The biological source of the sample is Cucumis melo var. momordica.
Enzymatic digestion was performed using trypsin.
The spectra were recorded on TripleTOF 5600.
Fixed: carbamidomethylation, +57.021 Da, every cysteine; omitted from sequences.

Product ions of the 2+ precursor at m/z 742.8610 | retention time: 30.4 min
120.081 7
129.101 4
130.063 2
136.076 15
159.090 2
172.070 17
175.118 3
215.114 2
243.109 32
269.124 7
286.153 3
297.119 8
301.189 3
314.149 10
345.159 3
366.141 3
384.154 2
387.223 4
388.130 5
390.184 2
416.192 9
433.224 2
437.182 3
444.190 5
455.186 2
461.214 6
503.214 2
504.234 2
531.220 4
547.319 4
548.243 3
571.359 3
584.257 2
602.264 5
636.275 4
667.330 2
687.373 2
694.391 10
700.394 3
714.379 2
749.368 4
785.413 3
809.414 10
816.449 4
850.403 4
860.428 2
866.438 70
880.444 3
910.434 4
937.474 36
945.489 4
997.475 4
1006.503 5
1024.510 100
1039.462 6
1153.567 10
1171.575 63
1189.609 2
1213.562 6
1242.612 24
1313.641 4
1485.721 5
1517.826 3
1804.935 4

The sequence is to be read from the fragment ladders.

Precursor: m/z 742.8610; charge: 2+; neutral mass: 1483.707 Da.

y series, C-terminal end first, starting from the mass of water plus a proton (19.018):
y1 175.118: +156.100 = R
y(n) 547.319: +372.201 = a gap, left open
y(n) 694.391: +147.072 = F
y(n) 809.414: +115.023 = D
y(n) 866.438: +57.024 = G
y(n) 937.474: +71.036 = A
y(n) 1024.510: +87.036 = S
y(n) 1171.575: +147.065 = F
y(n) 1242.612: +71.037 = A
y(n) 1313.641: +71.029 = A
From the last y ion to the intact peptide (MH+): 171.07 = a gap consistent with G + N

b series, N-terminal end first, starting from the mass of a proton (1.007):
b2 172.070: +171.063 = a gap consistent with G + N
b3 243.109: +71.039 = A
b4 314.149: +71.040 = A
b5 461.214: +147.065 = F
b6 548.243: +87.029 = S

Combined: {171.063}AAFSAGDF{372.201}R. These steps give only the mass of each gap.

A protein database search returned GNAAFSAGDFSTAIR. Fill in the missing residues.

GN weighs 171.064, for the gap of 171.063.
STAI weighs 372.201, for the gap of 372.201.
The peptide's calculated mass is 1483.706 Da.

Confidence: high, 98%
Assignments: {"120.08": "imm F", "172.07": "b2", "175.12": "y1", "215.11": "a3", "243.11": "b3", "286.15": "a4", "297.12": "b4-NH3", "314.15": "b4", "444.19": "b5-NH3", "461.21": "b5", "504.23": "y10-NH3 2+", "531.22": "b6-NH3", "547.32": "y5", "548.24": "b6", "602.26": "b7-NH3", "694.39": "y6", "809.41": "y7", "866.44": "y8", "937.47": "y9", "1006.50": "y10-H2O", "1024.51": "y10", "1153.57": "y11-H2O", "1171.58": "y11", "1242.61": "y12", "1313.64": "y13"}